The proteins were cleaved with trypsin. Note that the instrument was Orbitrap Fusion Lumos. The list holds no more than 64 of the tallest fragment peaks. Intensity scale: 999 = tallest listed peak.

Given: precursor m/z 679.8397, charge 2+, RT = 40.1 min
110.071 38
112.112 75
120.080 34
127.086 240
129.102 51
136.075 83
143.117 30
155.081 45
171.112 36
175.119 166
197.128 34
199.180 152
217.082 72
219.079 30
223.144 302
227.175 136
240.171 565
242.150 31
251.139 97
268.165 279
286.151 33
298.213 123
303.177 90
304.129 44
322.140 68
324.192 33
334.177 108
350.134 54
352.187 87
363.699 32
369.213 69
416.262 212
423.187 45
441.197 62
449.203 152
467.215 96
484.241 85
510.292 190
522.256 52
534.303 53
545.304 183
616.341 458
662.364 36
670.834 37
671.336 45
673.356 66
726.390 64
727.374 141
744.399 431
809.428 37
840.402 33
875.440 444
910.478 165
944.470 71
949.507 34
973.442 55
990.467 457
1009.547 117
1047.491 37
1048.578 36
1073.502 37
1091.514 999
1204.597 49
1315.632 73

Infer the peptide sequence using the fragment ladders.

From precursor m/z 679.8397 and charge 2+, the neutral mass comes to 1357.665 Da.

Beginning at water plus a proton (19.018), read the y ions from the C-terminus:
y1 175.119: +156.101 = R
y2 303.177: +128.058 = Q
y3 416.262: +113.085 = L/I
y4 545.304: +129.042 = E
y5 616.341: +71.037 = A
y6 744.399: +128.058 = Q
y7 875.440: +131.041 = M
y8 990.467: +115.027 = D
y9 1091.514: +101.047 = T
y10 1204.597: +113.083 = L/I
The whole peptide (MH+) lies 154.08 above the last y ion, matching a gap consistent with G + P

Here is the b series, read from the N-terminus and starting from a proton (1.007):
b 155.081: +154.074 = a gap consistent with G + P
b 268.165: +113.084 = L/I
b 369.213: +101.048 = T
b 484.241: +115.028 = D

So far the sequence reads [154.074 Da]LTDMQAELQR, with masses in place of the unread parts. L is written for L/I.

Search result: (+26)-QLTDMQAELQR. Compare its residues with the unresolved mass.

154.074: (+26)-Q, 154.074 by calculation
Its calculated mass is 1357.666 Da, and the precursor gives 1357.665.

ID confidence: 0.90
Fragment matches: a1 (127.086), b1 (155.081), y1 (175.119), int(TD) (217.082), a2 (240.171), int(LQ) (242.150), b2-NH3 (251.139), b2 (268.165), y2-NH3 (286.151), y2 (303.177), b3-NH3 (352.187), y6-H2O^2 (363.699), b3 (369.213), y3 (416.262), b4-NH3 (467.215), b4 (484.241), y4 (545.304), y5 (616.341), p-H2O^2 (670.834), p-H2O^2 iso1 (671.336), y6-H2O (726.390), y6-NH3 (727.374), y6 (744.399), y7 (875.440), y8-NH3 (973.442), y8 (990.467), y9-H2O (1073.502), y9 (1091.514), y10 (1204.597)